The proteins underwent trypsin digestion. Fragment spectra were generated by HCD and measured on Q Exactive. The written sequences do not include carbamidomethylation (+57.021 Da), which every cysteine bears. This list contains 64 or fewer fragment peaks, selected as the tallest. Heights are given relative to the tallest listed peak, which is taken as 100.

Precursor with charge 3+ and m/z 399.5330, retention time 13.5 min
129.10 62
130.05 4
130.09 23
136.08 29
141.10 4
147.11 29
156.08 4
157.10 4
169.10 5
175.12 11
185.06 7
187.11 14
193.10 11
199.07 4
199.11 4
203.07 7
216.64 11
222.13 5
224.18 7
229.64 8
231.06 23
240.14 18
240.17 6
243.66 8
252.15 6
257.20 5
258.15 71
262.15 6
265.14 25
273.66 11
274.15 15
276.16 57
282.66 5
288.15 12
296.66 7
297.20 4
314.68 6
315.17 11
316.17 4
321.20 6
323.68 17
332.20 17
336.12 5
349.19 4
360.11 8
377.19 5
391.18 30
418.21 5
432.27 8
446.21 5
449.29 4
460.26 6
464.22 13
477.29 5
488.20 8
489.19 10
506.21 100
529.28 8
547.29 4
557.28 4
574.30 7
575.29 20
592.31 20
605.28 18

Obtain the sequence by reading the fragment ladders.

Precursor: m/z 399.5330; charge: 3+; neutral mass: 1195.577 Da.

Take water plus a proton (19.018) as the start and read the y series from the C-terminus:
y1 147.11: +128.09 = K
y2 276.16: +129.05 = E
y3 391.18: +115.02 = D
y4 506.21: +115.03 = possibly D
y5 605.28: +99.07 = V
Last y -> MH+ (whole peptide): 591.30 = a stretch that the mass alone does not identify

b series, reading in from the N-terminus, initial value a proton (1.007):
b2 257.20: +256.19 = possibly K + K
b4 477.29: +220.09 = a gap that could be G + Y
b5 592.31: +115.02 = possibly D

Together the steps give <gap 256.19><gap 220.09><gap 115.02>V<gap 115.03>DEK, with each open stretch written as its mass.

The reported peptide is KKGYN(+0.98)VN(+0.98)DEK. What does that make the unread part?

256.19 = KK (calculated 256.190)
220.09 = GY (calculated 220.085)
115.02 = N(+0.98) (calculated 115.027)
115.03 = N(+0.98) (calculated 115.027)
The whole peptide comes to 1195.572 Da, against 1195.577 measured.

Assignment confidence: 0.98
Annotated peaks: b2++ 129.10; y1-NH3 130.09; Y immonium 136.08; y1 147.11; internal N(+0.98)D-CO 203.07; internal N(+0.98)D 231.06; b2-NH3 240.17; b2 257.20; y2-H2O 258.15; y2 276.16; b5-NH3++ 288.15; b5++ 296.66; b3-NH3 297.20; internal GYN(+0.98) 336.12; internal KGY 349.19; internal N(+0.98)DE 360.11; y3 391.18; a4 449.29; b4-NH3 460.26; internal KGYN(+0.98) 464.22; b4 477.29; y4-H2O 488.20; y4-NH3 489.19; y4 506.21; b5-H2O 574.30; b5-NH3 575.29; b5 592.31; y5 605.28